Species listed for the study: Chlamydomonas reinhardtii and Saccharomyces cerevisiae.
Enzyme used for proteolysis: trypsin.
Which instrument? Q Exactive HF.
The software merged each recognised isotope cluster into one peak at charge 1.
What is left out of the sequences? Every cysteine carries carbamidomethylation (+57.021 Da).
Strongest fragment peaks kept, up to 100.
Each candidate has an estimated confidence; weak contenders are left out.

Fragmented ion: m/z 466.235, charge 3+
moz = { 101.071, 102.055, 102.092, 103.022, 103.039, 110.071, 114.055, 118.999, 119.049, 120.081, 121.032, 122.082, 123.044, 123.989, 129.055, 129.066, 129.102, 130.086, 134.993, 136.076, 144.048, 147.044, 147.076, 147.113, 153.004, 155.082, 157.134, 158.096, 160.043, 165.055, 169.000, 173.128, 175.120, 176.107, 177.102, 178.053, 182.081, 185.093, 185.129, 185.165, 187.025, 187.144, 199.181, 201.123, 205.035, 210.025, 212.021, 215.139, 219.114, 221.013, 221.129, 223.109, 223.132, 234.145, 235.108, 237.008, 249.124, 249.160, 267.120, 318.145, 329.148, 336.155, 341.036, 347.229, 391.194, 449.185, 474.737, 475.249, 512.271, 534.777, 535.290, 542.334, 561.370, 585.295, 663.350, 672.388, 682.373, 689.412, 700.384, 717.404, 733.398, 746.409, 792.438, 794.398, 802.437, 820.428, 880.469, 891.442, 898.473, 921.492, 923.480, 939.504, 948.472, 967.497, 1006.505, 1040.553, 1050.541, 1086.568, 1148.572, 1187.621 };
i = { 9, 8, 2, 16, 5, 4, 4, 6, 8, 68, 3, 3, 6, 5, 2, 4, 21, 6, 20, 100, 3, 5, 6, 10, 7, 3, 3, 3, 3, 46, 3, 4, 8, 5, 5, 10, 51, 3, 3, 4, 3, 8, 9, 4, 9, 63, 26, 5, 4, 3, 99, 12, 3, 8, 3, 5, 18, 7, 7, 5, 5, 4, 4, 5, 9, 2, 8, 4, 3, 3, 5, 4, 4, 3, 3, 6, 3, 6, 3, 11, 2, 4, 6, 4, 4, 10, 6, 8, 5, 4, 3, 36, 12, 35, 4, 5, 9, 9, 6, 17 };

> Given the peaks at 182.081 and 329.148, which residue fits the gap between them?
The spacing comes out at 147.067. That corresponds to phenylalanine (F), residue mass 147.068.

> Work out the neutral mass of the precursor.
A neutral mass of 1395.683 Da follows from (m/z − 1.00728) × 3.

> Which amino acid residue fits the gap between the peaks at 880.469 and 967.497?
Difference 87.028, in line with serine (S) (residue mass 87.032).

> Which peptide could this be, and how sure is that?
  TFSYKRPSTFY, probability 99%

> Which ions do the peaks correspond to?
120.081 Imm-F, 136.076 Imm-Y, 182.081 y1, 221.129 a2, 249.124 b2, 318.145 b3-H2O, 329.148 y2, 336.155 b3, 475.249 b8-H2O²⁺, 534.777 b9²⁺, 880.469 b7, 898.473 y7, 939.504 a8, 967.497 b8, 1050.541 b9-H2O, 1148.572 y9

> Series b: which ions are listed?
b2, b3, b7, b8 and b9.

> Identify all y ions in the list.
y1, y2, y7 and y9.